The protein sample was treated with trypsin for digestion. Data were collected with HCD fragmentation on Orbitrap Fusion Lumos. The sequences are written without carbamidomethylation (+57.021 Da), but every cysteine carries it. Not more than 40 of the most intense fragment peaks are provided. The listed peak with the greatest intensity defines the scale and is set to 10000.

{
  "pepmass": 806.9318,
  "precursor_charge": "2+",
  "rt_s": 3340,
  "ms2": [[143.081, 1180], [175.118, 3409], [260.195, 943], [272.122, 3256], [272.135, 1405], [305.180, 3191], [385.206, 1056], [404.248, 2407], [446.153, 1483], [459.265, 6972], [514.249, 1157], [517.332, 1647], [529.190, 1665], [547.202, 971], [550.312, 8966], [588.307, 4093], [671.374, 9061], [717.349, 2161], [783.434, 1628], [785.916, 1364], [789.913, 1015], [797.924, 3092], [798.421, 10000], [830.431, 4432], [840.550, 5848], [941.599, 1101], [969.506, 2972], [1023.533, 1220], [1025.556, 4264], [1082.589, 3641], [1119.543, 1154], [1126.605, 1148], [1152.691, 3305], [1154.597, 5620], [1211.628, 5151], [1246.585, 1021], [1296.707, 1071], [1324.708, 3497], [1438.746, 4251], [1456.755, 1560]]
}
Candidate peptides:
1) AAELELRLEEGLNR [99%]
Theoretical neutral mass: 1611.8580 Da
Annotation: 175.118 = y(1), 459.265 = y(4), 588.307 = y(5), 717.349 = y(6), 830.431 = y(7), 550.312 = y(9)^2+, 671.374 = y(11)^2+, 143.081 = b(2), 272.122 = b(3), 385.206 = b(4), 514.249 = b(5), 783.434 = b(7), 1025.556 = b(9), 1154.597 = b(10), 1211.628 = b(11), 1324.708 = b(12), 1438.746 = b(13), 272.135 = y(2)-NH3, 969.506 = y(8)-NH3, 1082.589 = y(9)-NH3, 1126.605 = a(10), 1296.707 = a(12), 797.924 = prec-H2O^2+, 798.421 = prec-NH3^2+